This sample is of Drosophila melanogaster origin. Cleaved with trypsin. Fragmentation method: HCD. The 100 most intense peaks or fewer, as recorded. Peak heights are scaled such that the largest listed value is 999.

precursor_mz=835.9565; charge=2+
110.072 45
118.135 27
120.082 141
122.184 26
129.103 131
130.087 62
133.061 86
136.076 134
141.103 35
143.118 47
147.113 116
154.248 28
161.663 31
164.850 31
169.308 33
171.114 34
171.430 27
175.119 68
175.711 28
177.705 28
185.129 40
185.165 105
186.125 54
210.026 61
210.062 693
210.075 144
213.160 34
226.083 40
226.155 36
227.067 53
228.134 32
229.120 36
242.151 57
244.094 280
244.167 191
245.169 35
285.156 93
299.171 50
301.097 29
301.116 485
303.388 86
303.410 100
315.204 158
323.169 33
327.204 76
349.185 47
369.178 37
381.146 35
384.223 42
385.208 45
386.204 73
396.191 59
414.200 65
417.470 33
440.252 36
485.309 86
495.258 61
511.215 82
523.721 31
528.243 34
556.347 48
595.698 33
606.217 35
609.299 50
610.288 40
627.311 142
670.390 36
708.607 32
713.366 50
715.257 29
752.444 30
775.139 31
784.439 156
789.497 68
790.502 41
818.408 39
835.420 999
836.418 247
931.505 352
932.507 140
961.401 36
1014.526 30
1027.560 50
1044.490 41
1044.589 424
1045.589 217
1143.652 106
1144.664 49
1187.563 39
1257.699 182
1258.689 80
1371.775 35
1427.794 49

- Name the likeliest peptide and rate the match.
  DQGLNVLFNNAGIAPK
Match confidence: 90%
Other candidates: nothing close

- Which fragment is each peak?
  147.113: y1 | 244.167: y2 | 315.204: y3 | 485.309: y5 | 556.347: y6 | 670.390: y7 | 784.439: y8 | 931.505: y9 | 1044.589: y10 | 1143.652: y11 | 1257.699: y12 | 1427.794: y14 | 244.094: b2 | 301.116: b3 | 414.200: b4 | 528.243: b5 | 627.311: b6 | 129.103: y1-H2O | 130.087: y1-NH3 | 226.155: y2-H2O | 1027.560: y10-NH3 | 226.083: b2-H2O | 227.067: b2-NH3 | 396.191: b4-H2O | 511.215: b5-NH3 | 609.299: b6-H2O | 610.288: b6-NH3 | 386.204: a4 | 143.118: int. GL-CO | 171.114: int. GL | 185.129: int. IA | 185.165: int. VL-CO | 213.160: int. VL | 228.134: int. LN | 242.151: int. AGI | 285.156: int. GLN | 299.171: int. QGL | 327.204: int. LNV | 384.223: int. GLNV | 120.082: imm F | 245.169: y2+i | 932.507: y9+i | 1045.589: y10+i | 1144.664: y11+i

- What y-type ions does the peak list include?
  y1, y2, y3, y5, y6, y7, y8, y9, y10, y11, y12 and y14.

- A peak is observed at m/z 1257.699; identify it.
  m/z 1257.699: y12, the last 12 residues (NVLFNNAGIAPK), charge 1+.

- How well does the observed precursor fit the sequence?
  The calculated m/z equals 835.9467; accordingly, the error equals +11.8 ppm.